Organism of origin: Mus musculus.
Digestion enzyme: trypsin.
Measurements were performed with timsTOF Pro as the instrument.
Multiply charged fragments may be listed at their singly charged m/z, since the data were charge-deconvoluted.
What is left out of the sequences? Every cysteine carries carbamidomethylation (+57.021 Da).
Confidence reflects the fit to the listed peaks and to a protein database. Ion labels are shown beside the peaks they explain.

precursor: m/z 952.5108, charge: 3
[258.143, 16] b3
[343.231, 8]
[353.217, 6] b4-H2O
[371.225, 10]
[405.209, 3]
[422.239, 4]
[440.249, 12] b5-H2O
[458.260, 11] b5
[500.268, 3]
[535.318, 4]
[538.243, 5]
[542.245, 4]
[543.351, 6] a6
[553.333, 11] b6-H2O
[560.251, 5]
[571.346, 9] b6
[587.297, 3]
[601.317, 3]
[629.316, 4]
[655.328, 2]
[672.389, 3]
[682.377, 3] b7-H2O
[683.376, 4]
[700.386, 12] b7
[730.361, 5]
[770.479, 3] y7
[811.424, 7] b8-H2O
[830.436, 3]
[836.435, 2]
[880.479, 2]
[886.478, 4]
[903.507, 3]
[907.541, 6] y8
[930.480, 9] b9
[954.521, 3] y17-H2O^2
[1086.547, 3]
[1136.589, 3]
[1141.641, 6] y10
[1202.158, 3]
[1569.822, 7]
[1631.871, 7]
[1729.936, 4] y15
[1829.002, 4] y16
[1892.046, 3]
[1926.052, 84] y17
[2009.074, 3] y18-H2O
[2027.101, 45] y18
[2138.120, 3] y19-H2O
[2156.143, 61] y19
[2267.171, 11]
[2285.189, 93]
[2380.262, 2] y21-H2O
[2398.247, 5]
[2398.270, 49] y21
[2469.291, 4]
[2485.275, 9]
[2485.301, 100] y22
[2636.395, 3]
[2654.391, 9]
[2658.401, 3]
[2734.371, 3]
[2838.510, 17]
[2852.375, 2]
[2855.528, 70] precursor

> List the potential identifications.
SLGLSLEETPVVFENVSFHQATILPK (confidence 0.99)

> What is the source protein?
Fatty acid synthase (Fasn, P19096), residues 902 to 927.

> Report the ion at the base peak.
What appears at m/z 2485.301 is y22, namely the last 22 residues (SLEETPVVFENVSFHQATILPK), charge 1+.